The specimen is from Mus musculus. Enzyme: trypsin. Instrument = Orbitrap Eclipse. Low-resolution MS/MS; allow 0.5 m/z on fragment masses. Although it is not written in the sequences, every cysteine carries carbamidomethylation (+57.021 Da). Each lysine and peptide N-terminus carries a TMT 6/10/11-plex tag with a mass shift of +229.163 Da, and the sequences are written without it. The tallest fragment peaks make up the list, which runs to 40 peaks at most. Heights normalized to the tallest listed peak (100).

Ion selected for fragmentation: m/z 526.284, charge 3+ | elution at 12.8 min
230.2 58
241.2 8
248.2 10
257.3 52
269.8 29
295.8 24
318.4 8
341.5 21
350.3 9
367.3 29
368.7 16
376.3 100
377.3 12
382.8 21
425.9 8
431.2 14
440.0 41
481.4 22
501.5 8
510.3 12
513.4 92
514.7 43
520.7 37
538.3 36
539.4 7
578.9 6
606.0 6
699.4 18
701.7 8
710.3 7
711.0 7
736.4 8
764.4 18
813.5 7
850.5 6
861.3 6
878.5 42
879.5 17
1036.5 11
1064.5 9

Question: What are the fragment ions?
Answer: y(1) +K at 376.3; y(2) +H at 513.4; y(2)++ at 257.3; y(3) +W at 699.4; y(3)++ at 350.3; y(4) +N at 813.5; y(8)++ at 606.0; b(1) +H at 367.3; b(2) +N at 481.4; b(2)++ at 241.2; b(3) +G at 538.3; b(3)++ at 269.8; b(4)++ +P at 318.4; b(5) +E at 764.4; b(5)++ at 382.8; b(6) +N at 878.5; b(6)++ at 440.0; b(7) +W at 1064.5; a(3) at 510.3; a(6) at 850.5; y(1) isotope at 377.3; b(3) isotope at 539.4; b(6) isotope at 879.5

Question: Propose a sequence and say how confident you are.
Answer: HNGPENWHK (secure, 99%)